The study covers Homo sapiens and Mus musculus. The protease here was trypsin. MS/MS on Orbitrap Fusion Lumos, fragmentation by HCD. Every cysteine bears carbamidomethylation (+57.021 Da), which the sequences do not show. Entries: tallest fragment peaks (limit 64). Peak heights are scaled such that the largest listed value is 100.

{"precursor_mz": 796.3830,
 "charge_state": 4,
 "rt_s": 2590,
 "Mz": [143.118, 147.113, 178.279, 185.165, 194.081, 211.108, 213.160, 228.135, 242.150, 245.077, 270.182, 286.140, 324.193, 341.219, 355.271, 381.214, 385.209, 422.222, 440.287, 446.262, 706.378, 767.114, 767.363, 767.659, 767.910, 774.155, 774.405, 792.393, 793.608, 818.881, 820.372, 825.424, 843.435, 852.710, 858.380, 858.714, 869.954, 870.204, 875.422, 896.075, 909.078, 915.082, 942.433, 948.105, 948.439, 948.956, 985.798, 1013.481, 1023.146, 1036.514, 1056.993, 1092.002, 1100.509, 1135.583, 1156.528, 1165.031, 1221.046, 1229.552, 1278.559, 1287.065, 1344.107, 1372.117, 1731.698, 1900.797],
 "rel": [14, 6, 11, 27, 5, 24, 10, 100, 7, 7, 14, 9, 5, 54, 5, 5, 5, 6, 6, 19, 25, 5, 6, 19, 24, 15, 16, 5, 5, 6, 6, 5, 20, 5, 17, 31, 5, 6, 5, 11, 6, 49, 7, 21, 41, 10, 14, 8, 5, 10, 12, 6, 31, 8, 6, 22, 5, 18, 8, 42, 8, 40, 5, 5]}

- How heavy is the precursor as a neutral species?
  It comes to 3181.503 Da, via (m/z − 1.00728) × 4.

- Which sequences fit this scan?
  {"VQLVGLDEESSEFICRNTFDHPYPTTK": "99%"}

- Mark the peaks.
  y1 147.113
LV-CO internal 185.165
b2-NH3 211.108
LV internal 213.160
b2 228.135
QL internal 242.150
DE internal 245.077
LVG internal 270.182
GLD internal 286.140
b3-NH3 324.193
b3 341.219
VGLD internal 385.209
y7^2 422.222
b4 440.287
y4 446.262
y6 706.378
y13^2 818.881
y7-H2O 825.424
y7 843.435
y21^3 858.380
y21^3 isotope 858.714
y14^2 875.422
y22^3 896.075
y23^3 915.082
y24^3 948.105
y24^3 isotope 948.439
y15^2 948.956
y25^3 985.798
y16^2 1013.481
y17^2 1056.993
y18-NH3^2 1092.002
y18^2 1100.509
y19-NH3^2 1156.528
y19^2 1165.031
y20-NH3^2 1221.046
y20^2 1229.552
y21-NH3^2 1278.559
y21^2 1287.065
y23^2 1372.117